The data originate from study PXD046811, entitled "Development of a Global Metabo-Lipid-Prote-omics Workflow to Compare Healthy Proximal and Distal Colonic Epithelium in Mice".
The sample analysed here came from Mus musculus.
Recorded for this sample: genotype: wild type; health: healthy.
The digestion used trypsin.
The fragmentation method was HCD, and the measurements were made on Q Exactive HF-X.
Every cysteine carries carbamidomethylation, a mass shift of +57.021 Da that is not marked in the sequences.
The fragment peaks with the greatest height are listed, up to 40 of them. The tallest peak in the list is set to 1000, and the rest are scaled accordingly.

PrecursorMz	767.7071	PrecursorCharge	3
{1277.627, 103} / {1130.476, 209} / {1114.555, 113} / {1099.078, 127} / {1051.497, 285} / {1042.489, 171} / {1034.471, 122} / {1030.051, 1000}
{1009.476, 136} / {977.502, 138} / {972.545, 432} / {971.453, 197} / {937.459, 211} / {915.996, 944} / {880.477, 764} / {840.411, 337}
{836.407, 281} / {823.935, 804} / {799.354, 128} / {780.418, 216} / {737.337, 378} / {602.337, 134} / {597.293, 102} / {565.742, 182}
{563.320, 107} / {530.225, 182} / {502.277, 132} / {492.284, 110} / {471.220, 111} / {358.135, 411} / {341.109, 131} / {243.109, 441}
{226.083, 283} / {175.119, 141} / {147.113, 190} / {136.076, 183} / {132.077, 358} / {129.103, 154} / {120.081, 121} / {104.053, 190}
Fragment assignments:
737.337  y(5)
1051.497  y(8)
836.407  y(6)
937.459  y(7)
136.076  immonium Y
175.119  y(1)
1009.476  b(9)
1034.471  y(8)-17
120.081  immonium F
492.284  b(4)
563.320  b(5)
Best hit: KSYIATQGCLQNTVNDFWR
Estimated confidence: 90%
Modifications: only the fixed ones | Elemental formula: C101H153N29O31S | Share of listed intensity explained: 19% | Backbone bonds with an ion: 8 of 18 | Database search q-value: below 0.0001 | Observed mass: 2300.099 Da
Likely co-fragmented peptide: ASSHSTDLMEAMAMGSVEASYK (3+, m/z 768.34): y(1) 147.113, y(5) 597.293, b(8) 799.354, y(8) 840.411, y(9) 971.453, y(10) 1042.489, b(11) 1130.476